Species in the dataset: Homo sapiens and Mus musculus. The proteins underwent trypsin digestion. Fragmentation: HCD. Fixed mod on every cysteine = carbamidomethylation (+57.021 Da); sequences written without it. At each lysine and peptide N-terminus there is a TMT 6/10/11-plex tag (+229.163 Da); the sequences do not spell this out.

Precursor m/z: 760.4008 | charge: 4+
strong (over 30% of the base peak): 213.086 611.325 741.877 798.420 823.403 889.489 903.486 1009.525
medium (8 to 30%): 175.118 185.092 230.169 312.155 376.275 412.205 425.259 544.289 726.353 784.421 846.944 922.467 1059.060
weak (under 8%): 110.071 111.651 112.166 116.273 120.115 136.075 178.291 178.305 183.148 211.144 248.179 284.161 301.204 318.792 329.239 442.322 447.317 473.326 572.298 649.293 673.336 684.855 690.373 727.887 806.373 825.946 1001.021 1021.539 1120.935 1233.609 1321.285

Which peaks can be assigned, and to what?
110.071	imm. H
175.118	y1
183.148	int LP-CO
185.092	int PD-CO
211.144	int LP
213.086	int PD
230.169	tag ion
301.204	b1
312.155	int PDV
412.205	y7++
425.259	y3
544.289	b3
572.298	b8++
611.325	y5
649.293	int PDGELH
673.336	b4
684.855	b10++
726.353	y6
741.877	b11++
798.420	b12++
806.373	y7-NH3
823.403	y7
846.944	b13++
903.486	b14++
922.467	y8
1001.021	b16-NH3++
1009.525	b16++
1021.539	y9
1059.060	b17++
1233.609	y11

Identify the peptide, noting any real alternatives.
#1 AQDELSNRPQNLPLPDVVPDGELHR [99%]

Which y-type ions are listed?
y1, y3, y5, y6, y7, y8, y9 and y11.

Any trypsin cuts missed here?
There are none.